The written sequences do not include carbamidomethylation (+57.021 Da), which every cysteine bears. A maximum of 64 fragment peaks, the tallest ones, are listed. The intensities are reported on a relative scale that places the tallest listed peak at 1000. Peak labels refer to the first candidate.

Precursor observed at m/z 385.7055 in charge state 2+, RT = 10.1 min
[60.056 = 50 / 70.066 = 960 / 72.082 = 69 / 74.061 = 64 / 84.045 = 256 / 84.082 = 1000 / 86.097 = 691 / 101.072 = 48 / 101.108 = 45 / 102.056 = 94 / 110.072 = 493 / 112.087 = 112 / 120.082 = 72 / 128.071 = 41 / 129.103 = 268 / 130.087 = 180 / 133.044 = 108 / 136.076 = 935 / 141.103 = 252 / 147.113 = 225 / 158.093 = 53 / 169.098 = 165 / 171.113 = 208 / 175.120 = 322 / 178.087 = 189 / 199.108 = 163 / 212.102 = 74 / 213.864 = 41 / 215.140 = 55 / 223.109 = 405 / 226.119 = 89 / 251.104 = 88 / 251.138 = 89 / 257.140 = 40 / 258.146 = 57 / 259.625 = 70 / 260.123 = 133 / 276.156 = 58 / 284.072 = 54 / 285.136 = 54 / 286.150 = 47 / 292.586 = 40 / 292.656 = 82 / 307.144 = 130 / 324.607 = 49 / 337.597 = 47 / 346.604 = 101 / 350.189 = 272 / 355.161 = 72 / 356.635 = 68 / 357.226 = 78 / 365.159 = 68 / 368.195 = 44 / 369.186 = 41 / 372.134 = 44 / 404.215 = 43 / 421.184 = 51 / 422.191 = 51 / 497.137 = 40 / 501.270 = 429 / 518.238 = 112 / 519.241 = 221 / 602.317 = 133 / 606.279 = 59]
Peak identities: {"147.11": "y1 +K", "276.16": "y2 +E", "404.22": "y3 +Q", "501.27": "y4 +P", "251.14": "y4++", "602.32": "y5 +T", "350.19": "y6++ +P", "169.10": "b2 +AP", "129.10": "y1-H2O", "130.09": "y1-NH3", "258.15": "y2-H2O", "292.66": "y5-H2O++", "141.10": "a2", "355.16": "internal PQE", "70.07": "immonium P", "74.06": "immonium T", "84.05": "immonium E-H2O", "84.08": "immonium K-NH3", "101.07": "immonium Q", "101.11": "immonium K", "102.06": "immonium E"}
Possible identities:
1. APTPQEK - 99%
Mods: none | Elemental formula: C33H55N9O12 | Theoretical neutral mass: 769.3970 Da | Precursor mass error: -0.7 ppm | Bonds covered: 6 of 6 | From protein: General transcription factor IIF subunit 1 (GTF2F1, P35269) | Residues: 329-335 | Measured neutral mass: 769.396 Da | Residues whose order the peaks leave open: none

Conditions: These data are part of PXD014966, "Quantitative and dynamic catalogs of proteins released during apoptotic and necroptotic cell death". Sample source (organism): Homo sapiens. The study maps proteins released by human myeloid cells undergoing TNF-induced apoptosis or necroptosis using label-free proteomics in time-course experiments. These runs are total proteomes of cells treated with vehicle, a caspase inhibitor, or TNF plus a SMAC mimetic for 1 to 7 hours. Recorded for this sample: time: 7 h; method: label-free. Digestion: trypsin. Precursor fragmentation: HCD.